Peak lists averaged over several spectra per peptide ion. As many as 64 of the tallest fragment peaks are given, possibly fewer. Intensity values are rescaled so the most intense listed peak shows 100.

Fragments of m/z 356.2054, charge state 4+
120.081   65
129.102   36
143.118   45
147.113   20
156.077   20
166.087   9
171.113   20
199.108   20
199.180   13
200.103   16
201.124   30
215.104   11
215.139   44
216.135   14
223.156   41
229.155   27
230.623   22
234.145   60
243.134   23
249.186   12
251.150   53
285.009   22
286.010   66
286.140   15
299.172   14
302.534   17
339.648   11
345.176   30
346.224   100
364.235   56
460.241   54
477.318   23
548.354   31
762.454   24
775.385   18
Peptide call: HILIAVDLSPESK (prob. 0.99)
PTMs: none; Formula: C64H108N16O20; Calculated monoisotopic mass: 1420.7926 Da; Protein match: Universal stress protein A (uspA, P0AED0); Protein positions: 5-17; Species: Escherichia coli; Order taken from the database: H1-I2, L8-S9, P10-E11
Fragment matches: b3-H2O at 346.22 | y2 at 234.15 | b3 at 364.24 | y4 at 460.24 | b2 at 251.15 | AV-CO internal at 143.12 | a2 at 223.16 | y1-H2O at 129.10 | b5 at 548.35 | LS internal at 201.12 | y3-H2O at 345.18 | b7 at 762.45 | b4 at 477.32 | y4²⁺ at 230.62 | y1 at 147.11 | AV internal at 171.11 | y7 at 775.39 | AVD internal at 286.14 | y2-H2O at 216.14 | VD internal at 215.10

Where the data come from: Source organism: Escherichia coli. Frag. method: HCD.